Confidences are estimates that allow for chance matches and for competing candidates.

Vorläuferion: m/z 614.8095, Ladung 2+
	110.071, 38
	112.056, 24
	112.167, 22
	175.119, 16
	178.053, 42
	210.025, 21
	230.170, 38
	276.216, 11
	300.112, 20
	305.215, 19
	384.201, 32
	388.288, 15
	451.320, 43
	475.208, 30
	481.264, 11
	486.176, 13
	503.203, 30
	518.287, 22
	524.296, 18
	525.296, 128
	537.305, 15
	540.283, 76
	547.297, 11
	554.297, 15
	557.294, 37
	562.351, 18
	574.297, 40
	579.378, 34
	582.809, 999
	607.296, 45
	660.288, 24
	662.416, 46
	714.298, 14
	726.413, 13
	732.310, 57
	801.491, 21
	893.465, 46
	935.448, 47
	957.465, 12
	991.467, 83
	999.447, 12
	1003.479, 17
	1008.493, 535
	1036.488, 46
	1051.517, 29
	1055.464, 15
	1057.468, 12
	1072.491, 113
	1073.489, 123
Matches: {"DAC[Carbamidomethyl]RM[Oxidation]QK[TMTpro]": 0.75, "other": 0.25}
Precursor neutral mass: 1227.604 Da
Peak annotations: 305.215 cleaved tag, 451.320 y1, 475.208 a4, 486.176 b4-NH3, 503.203 b4, 525.296 y6-CH4SO^2+, 557.294 y6^2+, 562.351 y2-NH3, 579.378 y2, 582.809 parent-CH4SO^2+, 662.416 y3-CH4SO, 714.298 b6-CH4SO, 726.413 y3

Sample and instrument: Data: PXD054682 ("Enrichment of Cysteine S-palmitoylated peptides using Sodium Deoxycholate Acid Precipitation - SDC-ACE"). The study covers Acyrthosiphon pisum and Mus musculus. Peptides were produced with trypsin as the protease. These are HCD spectra.